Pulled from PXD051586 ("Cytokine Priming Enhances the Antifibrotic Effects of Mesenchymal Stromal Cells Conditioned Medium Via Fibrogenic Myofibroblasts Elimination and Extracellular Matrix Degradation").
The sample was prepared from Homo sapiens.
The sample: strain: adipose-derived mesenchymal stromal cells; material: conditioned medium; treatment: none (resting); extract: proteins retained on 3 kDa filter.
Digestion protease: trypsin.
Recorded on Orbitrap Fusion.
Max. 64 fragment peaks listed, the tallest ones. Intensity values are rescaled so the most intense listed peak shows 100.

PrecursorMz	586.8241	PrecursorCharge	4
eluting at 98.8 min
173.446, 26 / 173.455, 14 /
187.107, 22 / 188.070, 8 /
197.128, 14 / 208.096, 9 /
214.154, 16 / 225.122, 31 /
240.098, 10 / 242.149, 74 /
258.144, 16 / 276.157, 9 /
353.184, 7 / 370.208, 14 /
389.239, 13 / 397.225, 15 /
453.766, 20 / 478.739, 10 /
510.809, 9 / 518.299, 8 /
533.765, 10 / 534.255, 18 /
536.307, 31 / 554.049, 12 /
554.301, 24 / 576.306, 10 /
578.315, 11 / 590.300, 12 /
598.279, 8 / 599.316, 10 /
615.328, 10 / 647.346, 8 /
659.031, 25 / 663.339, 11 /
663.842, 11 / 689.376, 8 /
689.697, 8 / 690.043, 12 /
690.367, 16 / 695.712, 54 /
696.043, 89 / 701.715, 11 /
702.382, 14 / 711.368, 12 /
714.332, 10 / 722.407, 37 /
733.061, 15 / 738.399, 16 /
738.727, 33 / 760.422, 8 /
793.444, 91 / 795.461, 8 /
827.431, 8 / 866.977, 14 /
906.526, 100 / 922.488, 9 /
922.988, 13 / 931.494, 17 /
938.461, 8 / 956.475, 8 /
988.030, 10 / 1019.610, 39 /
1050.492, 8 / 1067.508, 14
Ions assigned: a2 214.15; b2-NH3 225.12; b2 242.15; y2-H2O 258.14; y2 276.16; b3-NH3 353.18; b3 370.21; y3 389.24; y6++ 397.23; y7++ 453.77; y4-H2O 518.30; y4 536.31; y14+++ 578.32; b10-NH3++ 590.30; y16+++ 659.03; b11++ 663.34; b11++ isotope 663.84; y17+++ 701.72; b12-NH3++ 711.37; y5 722.41; y6 793.44; y14++ 866.98; y7 906.53; y15-H2O++ 922.49; y15-NH3++ 922.99; y15++ 931.49; y16++ 988.03; y8 1019.61
Peptide candidates:
1) LQQLEDKLNNELLAK[Carboxymethyl]FLEK: 75%
Observed mass: 2343.267 Da